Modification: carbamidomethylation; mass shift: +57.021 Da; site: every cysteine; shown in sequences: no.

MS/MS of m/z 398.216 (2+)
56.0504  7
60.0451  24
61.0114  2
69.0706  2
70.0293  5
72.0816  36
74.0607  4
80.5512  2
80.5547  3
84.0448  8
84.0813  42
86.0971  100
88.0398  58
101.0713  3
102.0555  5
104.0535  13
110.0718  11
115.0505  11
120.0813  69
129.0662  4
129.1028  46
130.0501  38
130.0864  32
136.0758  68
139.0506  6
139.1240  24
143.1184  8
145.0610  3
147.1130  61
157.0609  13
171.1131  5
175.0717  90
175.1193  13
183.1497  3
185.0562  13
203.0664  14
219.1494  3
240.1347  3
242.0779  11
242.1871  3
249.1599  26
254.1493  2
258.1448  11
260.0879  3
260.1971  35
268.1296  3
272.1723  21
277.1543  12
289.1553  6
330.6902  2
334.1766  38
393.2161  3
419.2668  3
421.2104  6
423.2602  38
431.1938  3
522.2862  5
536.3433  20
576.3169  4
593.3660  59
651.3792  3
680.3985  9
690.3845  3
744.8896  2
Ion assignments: 147.1130 y1 +K, 260.1971 y2 +I, 423.2602 y3 +Y, 536.3433 y4 +L, 593.3660 y5 +G, 680.3985 y6 +S, 203.0664 b2 +DS, 260.0879 b3 +G, 129.1028 y1-H2O, 130.0864 y1-NH3, 242.1871 y2-H2O, 185.0562 b2-H2O, 242.0779 b3-H2O, 88.0398 a1, 175.0717 a2, 143.1184 int. GL-CO, 145.0610 int. SG, 171.1131 int. GL, 240.1347 int. SGL-H2O, 249.1599 int. LY-CO, 258.1448 int. SGL, 277.1543 int. LY, 334.1766 int. GLY, 421.2104 int. SGLY, 60.0451 immonium S, 84.0813 immonium K-NH3, 86.0971 immonium L/I, 136.0758 immonium Y
Peptide: DSGLYIK
Confidence in the match: very high
Other contenders: nothing close
Mods: none
Molecular formula: C36H58N8O12
Theoretical neutral mass: 794.4174 Da
Matched intensity: 71%
Cleavages seen: 6 of 6
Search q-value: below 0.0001
Observed mass: 794.417 Da

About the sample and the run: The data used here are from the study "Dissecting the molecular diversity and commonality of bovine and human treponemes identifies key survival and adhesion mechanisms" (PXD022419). Sample conditions: organism: Treponema phagedenis; material: cell pellet. Proteins were subjected to digestion with trypsin. The data come from Q Exactive.